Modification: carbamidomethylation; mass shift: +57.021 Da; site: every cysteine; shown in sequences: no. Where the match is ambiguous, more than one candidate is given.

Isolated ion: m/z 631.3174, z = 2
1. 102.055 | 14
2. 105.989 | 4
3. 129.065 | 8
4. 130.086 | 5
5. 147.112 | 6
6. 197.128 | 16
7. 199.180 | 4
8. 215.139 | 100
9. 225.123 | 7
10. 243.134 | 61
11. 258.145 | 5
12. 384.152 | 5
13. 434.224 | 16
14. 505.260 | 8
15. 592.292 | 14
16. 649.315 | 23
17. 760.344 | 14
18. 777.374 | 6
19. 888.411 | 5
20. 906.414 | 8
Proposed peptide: ELLEQGSAGTEK, probability 99%
Mods: none
Elemental formula: C52H88N14O22
Precursor error: +0.4 ppm
Share of listed intensity explained: 91%
Bonds covered: 8 of 11
Measured neutral mass: 1260.620 Da
Marked peaks: 102.055 [a1]; 129.065 [int. AG]; 130.086 [y1-17]; 147.112 [y1]; 215.139 [a2]; 225.123 [b2-18]; 243.134 [b2]; 258.145 [y2-18]; 434.224 [y4]; 505.260 [y5]; 592.292 [y6]; 649.315 [y7]; 760.344 [y8-17]; 777.374 [y8]; 888.411 [y9-18]; 906.414 [y9]

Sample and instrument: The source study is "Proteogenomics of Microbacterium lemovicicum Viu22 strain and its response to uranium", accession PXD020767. organism=Microbacterium sp. LEw-1055. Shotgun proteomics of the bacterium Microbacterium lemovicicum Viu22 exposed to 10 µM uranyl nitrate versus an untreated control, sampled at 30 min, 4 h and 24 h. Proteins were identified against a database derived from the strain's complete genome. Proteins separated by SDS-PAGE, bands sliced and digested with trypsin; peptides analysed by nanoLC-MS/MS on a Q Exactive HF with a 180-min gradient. Conditions of this sample: strain: Viu22. Digestion: trypsin. Data acquired on Q Exactive HF.